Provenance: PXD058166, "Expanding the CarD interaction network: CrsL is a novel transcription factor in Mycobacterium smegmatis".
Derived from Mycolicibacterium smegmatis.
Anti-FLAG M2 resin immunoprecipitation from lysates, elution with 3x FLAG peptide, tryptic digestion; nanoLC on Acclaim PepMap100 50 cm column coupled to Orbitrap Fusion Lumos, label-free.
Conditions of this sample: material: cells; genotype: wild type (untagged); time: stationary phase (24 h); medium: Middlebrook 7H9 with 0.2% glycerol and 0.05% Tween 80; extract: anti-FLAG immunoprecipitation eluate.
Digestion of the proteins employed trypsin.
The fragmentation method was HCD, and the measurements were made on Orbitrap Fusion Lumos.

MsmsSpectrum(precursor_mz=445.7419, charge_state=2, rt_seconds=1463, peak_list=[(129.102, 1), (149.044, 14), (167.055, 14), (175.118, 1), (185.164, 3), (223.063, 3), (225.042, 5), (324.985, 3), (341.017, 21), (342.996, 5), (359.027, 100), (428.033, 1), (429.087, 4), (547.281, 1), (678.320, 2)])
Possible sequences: {"LVMGVTDR": "90%"}
Modifications: none
Chemical formula: C37H67N11O12S
Theoretical neutral mass: 889.4691 Da
Intensity explained: 4%
Bond coverage: 3 of 7
Protein match: Branched-chain amino acid ABC transporter (LivG) (MSMEI_3167, I7FDP2)
Position in protein: 240-247
Organism: Mycolicibacterium smegmatis
Measured neutral mass: 889.469 Da
Residues whose order the peaks leave open: L1-V2, G4-D7
Peak labels: 175.118 (y1), 185.164 (a2), 547.281 (y5), 678.320 (y6)